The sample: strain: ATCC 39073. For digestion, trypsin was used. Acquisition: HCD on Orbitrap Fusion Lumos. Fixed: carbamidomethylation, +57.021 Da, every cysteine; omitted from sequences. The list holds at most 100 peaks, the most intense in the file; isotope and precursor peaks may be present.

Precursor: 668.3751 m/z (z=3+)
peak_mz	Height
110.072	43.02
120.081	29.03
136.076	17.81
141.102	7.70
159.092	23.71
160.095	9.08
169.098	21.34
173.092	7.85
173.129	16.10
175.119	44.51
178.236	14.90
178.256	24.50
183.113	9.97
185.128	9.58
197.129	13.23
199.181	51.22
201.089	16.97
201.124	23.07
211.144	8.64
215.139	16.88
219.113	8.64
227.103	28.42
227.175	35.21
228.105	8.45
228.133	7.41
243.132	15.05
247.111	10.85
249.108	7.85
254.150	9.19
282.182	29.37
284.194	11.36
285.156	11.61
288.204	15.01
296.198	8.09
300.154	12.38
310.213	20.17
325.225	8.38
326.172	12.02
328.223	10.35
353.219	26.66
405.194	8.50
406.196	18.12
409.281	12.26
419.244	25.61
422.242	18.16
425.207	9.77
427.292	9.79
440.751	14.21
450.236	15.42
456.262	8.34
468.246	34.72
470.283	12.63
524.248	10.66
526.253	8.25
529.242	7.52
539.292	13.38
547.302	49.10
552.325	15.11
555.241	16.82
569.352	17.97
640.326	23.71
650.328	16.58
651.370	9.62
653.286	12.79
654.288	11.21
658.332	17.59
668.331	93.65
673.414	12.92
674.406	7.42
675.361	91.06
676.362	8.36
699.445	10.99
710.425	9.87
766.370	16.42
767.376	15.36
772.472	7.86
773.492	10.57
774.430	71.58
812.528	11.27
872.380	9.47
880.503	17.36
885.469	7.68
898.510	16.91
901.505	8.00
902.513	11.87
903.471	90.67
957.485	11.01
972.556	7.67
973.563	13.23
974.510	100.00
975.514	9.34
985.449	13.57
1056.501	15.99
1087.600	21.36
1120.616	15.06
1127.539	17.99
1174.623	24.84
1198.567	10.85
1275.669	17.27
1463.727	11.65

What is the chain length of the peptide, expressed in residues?
18 residues in total.

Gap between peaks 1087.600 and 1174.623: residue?
gap=87.023; residue=serine (S); residue mass=87.032

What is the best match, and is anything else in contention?
ILTVLGMTSLAEVQQMIR
Probability: 0.99
Runners-up: -

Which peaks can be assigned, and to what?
[(175.119, "y1"), (288.204, "y2"), (419.244, "y3"), (547.302, "y4"), (675.361, "y5"), (774.430, "y6"), (903.471, "y7"), (974.510, "y8"), (1087.600, "y9"), (1174.623, "y10"), (1275.669, "y11"), (1463.727, "y13"), (227.175, "b2"), (328.223, "b3"), (427.292, "b4"), (658.332, "y5-NH3"), (885.469, "y7-H2O"), (957.485, "y8-NH3"), (310.213, "b3-H2O"), (409.281, "b4-H2O"), (710.425, "b7-H2O"), (898.510, "b9-H2O"), (199.181, "a2"), (173.092, "AE-CO internal"), (173.129, "TV-CO internal"), (183.113, "TV-H2O internal"), (185.128, "LA internal"), (197.129, "LT-H2O internal"), (201.089, "AE internal"), (201.124, "TV internal"), (215.139, "LT internal"), (228.133, "VQ internal"), (300.154, "AEV internal"), (676.362, "y5 isotope"), (975.514, "y8 isotope")]

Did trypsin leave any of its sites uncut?
None were missed.

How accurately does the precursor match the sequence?
The calculated m/z equals 668.3724; accordingly, the error equals +4.0 ppm.

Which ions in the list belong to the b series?
b2, b3 and b4.

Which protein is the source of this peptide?
Iron-containing alcohol dehydrogenase (Moth_1024, Q2RJQ1), residues 301 to 318; it is shared, with other genes numbering 1.